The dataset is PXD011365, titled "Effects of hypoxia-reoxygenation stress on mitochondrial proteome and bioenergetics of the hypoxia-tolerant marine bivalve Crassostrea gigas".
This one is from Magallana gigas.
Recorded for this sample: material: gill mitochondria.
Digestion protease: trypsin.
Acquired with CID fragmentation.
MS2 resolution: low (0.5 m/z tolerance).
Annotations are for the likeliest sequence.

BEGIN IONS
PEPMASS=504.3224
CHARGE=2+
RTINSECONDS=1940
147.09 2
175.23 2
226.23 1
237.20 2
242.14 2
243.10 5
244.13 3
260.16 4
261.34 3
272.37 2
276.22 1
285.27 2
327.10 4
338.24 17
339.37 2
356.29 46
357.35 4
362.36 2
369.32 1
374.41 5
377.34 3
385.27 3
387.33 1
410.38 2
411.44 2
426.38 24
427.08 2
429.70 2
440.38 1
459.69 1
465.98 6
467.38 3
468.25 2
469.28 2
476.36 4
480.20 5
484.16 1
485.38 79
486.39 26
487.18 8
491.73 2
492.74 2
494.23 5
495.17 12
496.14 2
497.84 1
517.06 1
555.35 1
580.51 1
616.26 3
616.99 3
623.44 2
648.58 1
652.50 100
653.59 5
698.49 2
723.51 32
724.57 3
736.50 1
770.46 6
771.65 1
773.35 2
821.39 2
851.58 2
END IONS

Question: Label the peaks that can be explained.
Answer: y2 +PR 272.37; y3 +I 385.27; y6 +PGI 652.50; y7 +A 723.51; y8 +K 851.58; y8^2 426.38; b3 +GVK 285.27; b4 +A 356.29; b4-H2O 338.24; prec-H2O^2 495.17; b4 13C 357.35; y6 13C 653.59; y7 13C 724.57

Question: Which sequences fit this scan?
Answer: GVKAPGIIPR
Certainty: firm

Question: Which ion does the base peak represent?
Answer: For m/z 652.50, the assignment is y6: the last 6 residues (PGIIPR), charge 1+.

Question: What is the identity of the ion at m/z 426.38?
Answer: The annotation at m/z 426.38 is y8^2, which stands for the last 8 residues (KAPGIIPR), charge 2+.

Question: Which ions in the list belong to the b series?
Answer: b3 and b4.

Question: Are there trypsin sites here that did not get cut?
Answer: The enzyme failed to cut after K3, giving a count of 1.